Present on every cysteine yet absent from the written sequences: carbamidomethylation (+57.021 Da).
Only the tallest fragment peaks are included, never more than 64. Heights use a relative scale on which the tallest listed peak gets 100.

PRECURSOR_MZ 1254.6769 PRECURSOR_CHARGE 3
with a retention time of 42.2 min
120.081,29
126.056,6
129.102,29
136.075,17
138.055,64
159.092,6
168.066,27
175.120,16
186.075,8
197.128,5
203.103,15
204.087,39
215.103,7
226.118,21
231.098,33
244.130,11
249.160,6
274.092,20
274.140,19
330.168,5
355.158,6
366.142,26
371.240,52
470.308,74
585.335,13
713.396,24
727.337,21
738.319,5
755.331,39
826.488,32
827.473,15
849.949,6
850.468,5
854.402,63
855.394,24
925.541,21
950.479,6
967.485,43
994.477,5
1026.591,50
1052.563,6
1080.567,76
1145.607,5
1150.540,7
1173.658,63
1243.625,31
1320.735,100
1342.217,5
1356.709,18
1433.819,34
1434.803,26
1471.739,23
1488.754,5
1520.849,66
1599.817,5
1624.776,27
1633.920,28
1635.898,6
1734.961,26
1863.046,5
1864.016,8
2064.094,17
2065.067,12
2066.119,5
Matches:
1. TEVSSNHVLIYLDKVSNQTLSLFFTVLQDVPVR (confident, 99%)
Modified residues: none | Share of listed intensity explained: 72% | Cleavages seen: 26 of 32 | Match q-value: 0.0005 | Organism: Homo sapiens
Fragment assignments: 175.120 is y1 +R | 371.240 is y3 +PV | 470.308 is y4 +V | 585.335 is y5 +D | 713.396 is y6 +Q | 826.488 is y7 +L | 925.541 is y8 +V | 1026.591 is y9 +T | 1173.658 is y10 +F | 1320.735 is y11 +F | 1433.819 is y12 +L | 1520.849 is y13 +S | 1633.920 is y14 +L | 1734.961 is y15 +T | 1863.046 is y16 +Q | 2064.094 is y18 +SN | 231.098 is b2 +TE | 330.168 is b3 +V | 755.331 is b7 | 854.402 is b8 +V | 967.485 is b9 +L | 1080.567 is b10 +I | 1243.625 is b11 +Y | 1356.709 is b12 +L | 1471.739 is b13 +D | 1599.817 is b14 +K | 849.949 is b15++ +V | 950.479 is b17++ +SN | 738.319 is b7-NH3 | 203.103 is a2 | 727.337 is a7 | 197.128 is internal-VP | 215.103 is internal-DV | 244.130 is internal-DK | 274.140 is internal-VSS | 120.081 is F immonium | 136.075 is Y immonium

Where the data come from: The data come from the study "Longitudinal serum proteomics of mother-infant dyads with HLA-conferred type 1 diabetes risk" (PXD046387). Organism of origin: Homo sapiens. Serum proteomes were profiled longitudinally in mother-infant dyads with HLA-conferred type 1 diabetes susceptibility, where infants were weaned to extensively hydrolyzed or regular infant formula. Maternal samples were taken in pregnancy, at delivery and postpartum, and infant samples from cord blood onward, to study feeding effects, dyad correlations and perinatal and age-related changes. Experimental condition: material: serum; clinical group: HLA-conferred type 1 diabetes risk. Cleavage enzyme: trypsin. For these measurements the instrument was Q Exactive HF and fragmentation was done by HCD.